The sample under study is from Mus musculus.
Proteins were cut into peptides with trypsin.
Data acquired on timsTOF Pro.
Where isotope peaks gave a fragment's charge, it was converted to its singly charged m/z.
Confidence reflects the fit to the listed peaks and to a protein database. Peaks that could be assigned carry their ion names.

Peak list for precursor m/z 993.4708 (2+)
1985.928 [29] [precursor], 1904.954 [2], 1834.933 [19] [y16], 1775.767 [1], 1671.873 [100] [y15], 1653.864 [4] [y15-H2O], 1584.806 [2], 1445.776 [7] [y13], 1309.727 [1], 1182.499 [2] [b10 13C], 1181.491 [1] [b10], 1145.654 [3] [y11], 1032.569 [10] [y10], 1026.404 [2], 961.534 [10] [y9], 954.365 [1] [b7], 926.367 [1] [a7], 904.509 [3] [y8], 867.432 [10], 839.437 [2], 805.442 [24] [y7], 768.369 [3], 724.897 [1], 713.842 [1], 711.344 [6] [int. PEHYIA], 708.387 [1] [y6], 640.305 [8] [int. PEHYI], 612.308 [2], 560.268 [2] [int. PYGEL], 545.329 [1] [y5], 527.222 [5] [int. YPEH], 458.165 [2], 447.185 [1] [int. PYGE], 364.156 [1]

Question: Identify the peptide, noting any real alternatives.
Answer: C(triox)YPEHYIAGVPYGELVK, probability 0.90

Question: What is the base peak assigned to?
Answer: Identity of m/z 1671.873: y15 - the last 15 residues (PEHYIAGVPYGELVK), charge 1+.